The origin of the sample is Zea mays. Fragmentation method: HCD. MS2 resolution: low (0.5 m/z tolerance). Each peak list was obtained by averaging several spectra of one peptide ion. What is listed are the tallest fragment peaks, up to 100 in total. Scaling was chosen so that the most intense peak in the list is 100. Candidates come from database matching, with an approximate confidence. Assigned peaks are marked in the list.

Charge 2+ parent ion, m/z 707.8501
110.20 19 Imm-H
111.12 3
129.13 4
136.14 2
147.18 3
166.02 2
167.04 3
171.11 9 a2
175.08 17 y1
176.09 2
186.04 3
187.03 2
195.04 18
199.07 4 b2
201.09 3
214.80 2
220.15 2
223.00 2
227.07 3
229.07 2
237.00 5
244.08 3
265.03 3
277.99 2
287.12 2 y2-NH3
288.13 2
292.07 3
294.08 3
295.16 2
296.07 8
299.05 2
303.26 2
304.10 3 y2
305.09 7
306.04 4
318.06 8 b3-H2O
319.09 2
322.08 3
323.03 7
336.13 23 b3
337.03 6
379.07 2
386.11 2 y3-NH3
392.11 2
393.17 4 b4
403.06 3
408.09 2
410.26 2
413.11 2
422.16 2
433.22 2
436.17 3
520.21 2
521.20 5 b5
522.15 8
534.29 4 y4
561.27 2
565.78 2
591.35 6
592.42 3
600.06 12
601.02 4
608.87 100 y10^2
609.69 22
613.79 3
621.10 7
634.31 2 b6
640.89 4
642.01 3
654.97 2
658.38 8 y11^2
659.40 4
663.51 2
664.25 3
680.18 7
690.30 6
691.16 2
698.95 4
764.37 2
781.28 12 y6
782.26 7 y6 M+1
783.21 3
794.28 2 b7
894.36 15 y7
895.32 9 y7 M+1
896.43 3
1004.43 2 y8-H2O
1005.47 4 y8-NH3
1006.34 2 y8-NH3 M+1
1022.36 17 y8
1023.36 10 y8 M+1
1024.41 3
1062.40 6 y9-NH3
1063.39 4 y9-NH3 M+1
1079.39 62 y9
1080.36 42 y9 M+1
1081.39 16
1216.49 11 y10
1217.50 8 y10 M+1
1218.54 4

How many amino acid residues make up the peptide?
A total of 12 residues.

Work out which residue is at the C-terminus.
It is arginine (R).

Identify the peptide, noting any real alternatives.
VVHGQLC[+57.0215]SMVER
Chance of being right: 0.99
Also possible: none

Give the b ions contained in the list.
b2, b3, b4, b5, b6 and b7.